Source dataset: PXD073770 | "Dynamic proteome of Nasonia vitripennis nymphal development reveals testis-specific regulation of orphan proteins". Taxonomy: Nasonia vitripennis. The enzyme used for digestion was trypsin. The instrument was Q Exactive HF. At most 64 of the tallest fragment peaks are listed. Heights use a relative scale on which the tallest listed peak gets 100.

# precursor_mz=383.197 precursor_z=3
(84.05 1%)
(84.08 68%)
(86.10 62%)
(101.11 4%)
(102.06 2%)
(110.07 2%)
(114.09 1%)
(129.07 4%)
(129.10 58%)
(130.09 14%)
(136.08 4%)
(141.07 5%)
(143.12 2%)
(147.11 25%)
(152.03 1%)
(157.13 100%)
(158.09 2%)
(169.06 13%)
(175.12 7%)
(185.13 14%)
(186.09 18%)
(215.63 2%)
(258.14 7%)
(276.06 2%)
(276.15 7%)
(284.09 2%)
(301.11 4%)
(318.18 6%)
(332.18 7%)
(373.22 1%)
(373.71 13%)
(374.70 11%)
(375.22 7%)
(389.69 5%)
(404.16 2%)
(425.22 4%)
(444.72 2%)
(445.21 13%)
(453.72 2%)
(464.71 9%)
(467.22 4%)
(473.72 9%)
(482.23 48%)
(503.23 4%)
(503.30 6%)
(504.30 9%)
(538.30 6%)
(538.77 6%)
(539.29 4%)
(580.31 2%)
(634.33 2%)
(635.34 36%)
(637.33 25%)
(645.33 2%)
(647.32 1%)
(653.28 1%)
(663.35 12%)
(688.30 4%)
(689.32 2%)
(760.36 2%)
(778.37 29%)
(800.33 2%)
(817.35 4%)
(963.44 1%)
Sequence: AIGQDC[+57.0215]KVEK
How sure: very high
Formula: C47H82N14O17S
Calculated mass: 1146.5703 Da
Order taken from the database: C6-K7
Matched peaks: {"E-H2O immonium": 84.05, "K-NH3 immonium": 84.08, "L/I immonium": 86.10, "K immonium": 101.11, "E immonium": 102.06, "y1-H2O": 129.10, "y1-NH3": 130.09, "y1": 147.11, "a2": 157.13, "GQ-CO internal": 158.09, "b2": 185.13, "GQ internal": 186.09, "y2-H2O": 258.14, "DC[+57.0215] internal": 276.06, "y2": 276.15, "GQD internal": 301.11, "y5++": 332.18, "y3": 375.22, "y6++": 389.69, "DC[+57.0215]K internal": 404.16, "y7-H2O++": 444.72, "y7-NH3++": 445.21, "y7++": 453.72, "b5-H2O": 467.22, "y8-NH3++": 473.72, "y8++": 482.23, "DC[+57.0215]KV internal": 503.23, "y9++": 538.77, "y5": 663.35, "y6-H2O": 760.36, "y6": 778.37}